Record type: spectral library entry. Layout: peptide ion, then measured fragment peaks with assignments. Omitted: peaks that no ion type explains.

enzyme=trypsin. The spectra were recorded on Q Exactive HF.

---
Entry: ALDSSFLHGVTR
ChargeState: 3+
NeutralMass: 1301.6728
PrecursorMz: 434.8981
peak_list:
  110.072: 139  # imm. H
  120.081: 217  # imm. F
  157.134: 999  # a2
  173.128: 23  # internal-VT-CO
  175.072: 88  # internal-SS
  175.119: 154  # y1
  185.055: 40  # internal-DS-H2O
  185.128: 197  # b2
  201.122: 34  # internal-VT
  203.066: 53  # internal-DS
  207.112: 61  # internal-SF-CO
  229.118: 53  # internal-LD
  235.107: 36  # internal-SF
  251.149: 26  # internal-LH
  272.087: 199  # internal-DSS-H2O
  276.169: 51  # y2
  285.161: 295  # y5++
  290.097: 67  # internal-DSS
  300.156: 27  # b3
  304.129: 63  # internal-SSF-H2O
  322.139: 36  # internal-SSF
  341.703: 92  # y6++
  375.234: 42  # y3
  415.236: 107  # y7++
  432.256: 556  # y4
  437.164: 45  # internal-DSSF
  449.746: 36  # y8-H2O++
  458.752: 135  # y8++
  493.263: 39  # y9-H2O++
  502.270: 209  # y9++
  550.778: 95  # y10-H2O++
  552.285: 36  # y5-NH3
  559.783: 395  # y10++
  569.315: 766  # y5
  682.400: 390  # y6
  829.467: 162  # y7
  916.504: 101  # y8
Estimated probability: 0.99

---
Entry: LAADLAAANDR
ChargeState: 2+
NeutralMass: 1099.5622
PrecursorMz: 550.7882
peak_list:
  86.097: 843  # imm. L/I
  115.087: 88  # internal-AA-CO
  143.082: 79  # internal-AA
  157.134: 592  # a2
  158.092: 40  # y1-NH3
  175.119: 258  # y1
  185.128: 818  # b2
  201.123: 31  # internal-DL-CO
  229.119: 32  # internal-DL
  256.165: 116  # b3
  258.108: 186  # internal-AAD
  300.155: 120  # internal-ADL
  343.198: 65  # a4
  353.178: 30  # b4-H2O
  371.193: 331  # b4
  387.163: 41  # y3-NH3
  404.187: 63  # y3
  456.280: 89  # a5
  475.225: 260  # y4
  484.273: 43  # b5
  546.263: 672  # y5
  617.300: 999  # y6
  730.384: 440  # y7
  845.412: 286  # y8
  916.448: 394  # y9
  987.479: 117  # y10
Estimated probability: 0.99